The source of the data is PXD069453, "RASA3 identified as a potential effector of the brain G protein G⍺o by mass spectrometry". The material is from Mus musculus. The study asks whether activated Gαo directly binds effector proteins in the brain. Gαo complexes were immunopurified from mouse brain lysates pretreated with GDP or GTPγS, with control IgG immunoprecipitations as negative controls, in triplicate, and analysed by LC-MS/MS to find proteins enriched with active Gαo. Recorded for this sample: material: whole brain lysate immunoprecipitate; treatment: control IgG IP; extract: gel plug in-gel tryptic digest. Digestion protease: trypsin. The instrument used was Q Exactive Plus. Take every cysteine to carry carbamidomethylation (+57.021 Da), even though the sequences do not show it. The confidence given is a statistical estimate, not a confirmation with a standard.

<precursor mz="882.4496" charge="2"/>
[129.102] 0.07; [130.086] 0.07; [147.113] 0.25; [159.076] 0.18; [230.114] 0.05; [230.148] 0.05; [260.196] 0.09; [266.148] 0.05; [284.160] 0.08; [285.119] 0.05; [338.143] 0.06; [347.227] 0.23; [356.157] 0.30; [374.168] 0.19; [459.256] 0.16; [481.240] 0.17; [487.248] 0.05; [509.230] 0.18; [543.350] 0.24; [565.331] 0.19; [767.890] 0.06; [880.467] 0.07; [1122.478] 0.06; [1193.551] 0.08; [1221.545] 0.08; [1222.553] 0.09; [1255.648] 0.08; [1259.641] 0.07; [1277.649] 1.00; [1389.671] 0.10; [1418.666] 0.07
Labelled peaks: y1 at 147.113, y2 at 260.196, y3 at 347.227, y5 at 543.350, y8 at 880.467, y11 at 1277.649, y14(2+) at 767.890, b2 at 159.076, b3 at 230.114, b5 at 374.168, b6 at 487.248, b11 at 1122.478, b12 at 1221.545, y1-H2O at 129.102, y1-NH3 at 130.086, y11-H2O at 1259.641, b5-H2O at 356.157, a6 at 459.256, a12 at 1193.551, int. PVS-H2O at 266.148, int. PVS at 284.160, b12+i at 1222.553
Leading candidate: SAASGIPYHSEVPVSLK, carrying a sodium ion in place of a proton (+21.982 Da) at an undetermined site
Estimated confidence: fairly high, 90%
Protein's organism: Mus musculus; Neutral mass: 1762.885 Da